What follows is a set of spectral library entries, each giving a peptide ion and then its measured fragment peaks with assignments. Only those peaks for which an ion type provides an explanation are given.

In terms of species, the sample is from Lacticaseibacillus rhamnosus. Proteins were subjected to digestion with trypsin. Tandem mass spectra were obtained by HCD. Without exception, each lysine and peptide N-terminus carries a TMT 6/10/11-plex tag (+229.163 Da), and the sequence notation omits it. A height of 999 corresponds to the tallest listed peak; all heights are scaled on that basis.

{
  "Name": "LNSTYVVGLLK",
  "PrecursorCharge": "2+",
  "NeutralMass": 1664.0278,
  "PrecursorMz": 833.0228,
  "ions": [[230.170,999,"intact tag"],[315.260,258,"a1+"],[343.255,450,"b1+"],[376.276,712,"y1+"],[429.302,48,"y6++"],[457.298,248,"b2+"],[489.360,348,"y2+"],[516.334,82,"a3+"],[544.331,223,"b3+"],[602.445,131,"y3+"],[617.380,66,"a4+"],[627.366,60,"b4-H2O+"],[645.378,326,"b4+"],[659.466,783,"y4+"],[758.535,462,"y5+"],[780.446,96,"a5+"],[808.442,456,"b5+"],[824.012,171,"parent-H2O++"],[824.515,313,"parent-NH3++"],[857.603,269,"y6+"],[879.512,60,"a6+"],[907.510,631,"b6+"],[1006.579,449,"b7+"],[1020.670,208,"y7+"],[1063.598,234,"b8+"],[1121.707,144,"y8+"],[1176.686,231,"b9+"],[1208.741,136,"y9+"],[1289.772,179,"b10+"],[1322.791,348,"y10+"]]
}
Confidence in the match: 99%

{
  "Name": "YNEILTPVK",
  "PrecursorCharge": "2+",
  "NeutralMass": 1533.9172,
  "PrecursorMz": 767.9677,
  "ions": [[230.170,897,"intact tag"],[365.240,144,"a1+"],[376.276,690,"y1+"],[393.233,321,"b1+"],[507.278,236,"b2+"],[572.397,999,"y3+"],[608.326,126,"a3+"],[636.319,637,"b3+"],[673.445,410,"y4+"],[721.412,105,"a4+"],[749.405,444,"b4+"],[786.530,316,"y5+"],[834.493,63,"a5+"],[862.487,485,"b5+"],[899.611,227,"y6+"],[945.526,112,"b6-H2O+"],[963.535,479,"b6+"],[1028.662,65,"y7+"],[1142.701,152,"y8+"],[1159.655,142,"b8+"]]
}
Confidence in the match: 99%

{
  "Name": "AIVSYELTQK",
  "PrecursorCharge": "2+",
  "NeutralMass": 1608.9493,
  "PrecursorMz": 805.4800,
  "ions": [[230.170,999,"intact tag"],[273.213,131,"a1+"],[301.207,240,"b1+"],[376.276,280,"y1+"],[414.291,417,"b2+"],[487.305,132,"y2-NH3+"],[504.334,194,"y2+"],[513.360,236,"b3+"],[600.393,134,"b4+"],[605.387,171,"y3+"],[796.475,81,"parent-H2O++"],[892.494,100,"b6+"],[1005.580,106,"b7+"],[1097.602,190,"y7+"],[1196.684,310,"y8+"],[1309.744,88,"y9+"]]
}
Confidence in the match: 99%

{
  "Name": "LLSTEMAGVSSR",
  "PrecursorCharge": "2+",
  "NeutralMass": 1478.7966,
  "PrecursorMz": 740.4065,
  "ions": [[112.087,95,"imm R-NH3"],[158.092,119,"y1-NH3+"],[175.119,413,"y1+"],[230.170,999,"intact tag"],[245.124,88,"y2-NH3+"],[315.259,460,"a1+"],[332.157,260,"y3-NH3+"],[343.255,859,"b1+"],[349.182,72,"y3+"],[428.342,92,"a2+"],[456.338,495,"b2+"],[505.271,106,"y5+"],[543.369,188,"b3+"],[576.310,103,"y6+"],[626.409,88,"b4-H2O+"],[707.349,339,"y7+"],[731.400,368,"parent-H2O++"],[731.901,381,"parent-NH3++"],[773.462,540,"b5+"],[836.396,96,"y8+"],[904.500,201,"b6+"],[937.440,281,"y9+"],[975.541,177,"b7+"],[1024.471,662,"y10+"],[1032.566,408,"b8+"],[1131.630,198,"b9+"],[1137.559,864,"y11+"],[1218.648,89,"b10+"],[1287.667,78,"b11-H2O+"]]
}
Confidence in the match: 99%